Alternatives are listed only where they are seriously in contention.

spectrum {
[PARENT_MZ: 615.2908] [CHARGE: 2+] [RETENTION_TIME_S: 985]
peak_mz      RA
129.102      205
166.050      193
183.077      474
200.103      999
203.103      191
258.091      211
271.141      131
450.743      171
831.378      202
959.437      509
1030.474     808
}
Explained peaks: b2 at 200.103; y10 at 1030.474; y9 at 959.437; b2-NH3 at 183.077; internal PC(cam) at 258.091; y7 at 831.378; y2 at 203.103; b3 at 271.141
Best candidate: AQAGANTRPC(cam)PS
Estimated probability: 90%
Modified residues: carbamidomethylation on C10
Monoisotopic mass: 1228.5619 Da
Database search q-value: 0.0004
Neutral mass: 1228.567 Da
Order taken from the database: A1-Q2, G4-A5, N6-C10, P11-S12

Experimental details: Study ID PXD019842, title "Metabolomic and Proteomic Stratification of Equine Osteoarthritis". The specimen is from Equus caballus. Sample conditions: material: synovial fluid; extract: native (no depletion). Proteins were proteolysed with trypsin. Analysis was carried out on Q Exactive.